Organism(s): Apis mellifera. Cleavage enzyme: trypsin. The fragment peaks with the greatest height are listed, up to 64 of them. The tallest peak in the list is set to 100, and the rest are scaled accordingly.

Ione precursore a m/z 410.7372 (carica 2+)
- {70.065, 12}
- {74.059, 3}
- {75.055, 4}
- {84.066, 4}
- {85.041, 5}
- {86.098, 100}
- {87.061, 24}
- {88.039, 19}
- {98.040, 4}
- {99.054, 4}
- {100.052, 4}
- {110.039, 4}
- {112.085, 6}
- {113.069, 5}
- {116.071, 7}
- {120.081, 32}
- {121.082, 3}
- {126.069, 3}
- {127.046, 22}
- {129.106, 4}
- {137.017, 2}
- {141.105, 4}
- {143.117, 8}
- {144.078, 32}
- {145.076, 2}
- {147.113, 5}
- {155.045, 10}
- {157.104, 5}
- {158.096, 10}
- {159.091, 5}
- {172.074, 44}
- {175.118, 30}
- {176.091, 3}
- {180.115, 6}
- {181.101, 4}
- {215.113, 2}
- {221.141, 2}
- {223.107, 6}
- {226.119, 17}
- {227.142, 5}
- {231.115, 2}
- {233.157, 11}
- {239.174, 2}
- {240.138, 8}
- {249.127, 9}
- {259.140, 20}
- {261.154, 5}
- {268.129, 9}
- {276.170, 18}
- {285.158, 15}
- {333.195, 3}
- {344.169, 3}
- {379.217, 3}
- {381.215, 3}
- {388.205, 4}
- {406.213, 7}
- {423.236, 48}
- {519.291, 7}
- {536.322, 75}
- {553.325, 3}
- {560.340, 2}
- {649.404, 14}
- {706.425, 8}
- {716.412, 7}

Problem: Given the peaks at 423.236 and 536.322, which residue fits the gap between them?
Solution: The spacing comes out at 113.086. That corresponds to leucine or isoleucine (L/I), residue mass 113.084.

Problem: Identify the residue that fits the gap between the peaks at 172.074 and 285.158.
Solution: The gap amounts to 113.084; the matching residue is leucine or isoleucine (L/I) at residue mass 113.084.

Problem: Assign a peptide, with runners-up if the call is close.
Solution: NGILFTR [near certain, 99%]

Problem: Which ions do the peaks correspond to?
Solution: immonium T (74.059), immonium L/I (86.098), immonium R-17 (112.085), immonium F (120.081), immonium F isotope (121.082), a2 (144.078), b2-17 (155.045), y1-17 (158.096), b2 (172.074), y1 (175.118), internal-FT-18 (231.115), internal-FT (249.127), y2-17 (259.140), b3-17 (268.129), y2 (276.170), b3 (285.158), b4-17 (381.215), y3-17 (406.213), y3 (423.236), y4-17 (519.291), y4 (536.322), y5 (649.404), y6 (706.425)

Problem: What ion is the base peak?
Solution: The ion immonium L/I accounts for m/z 86.098: the immonium ion of leucine or isoleucine.

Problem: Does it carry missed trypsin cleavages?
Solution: No missed sites.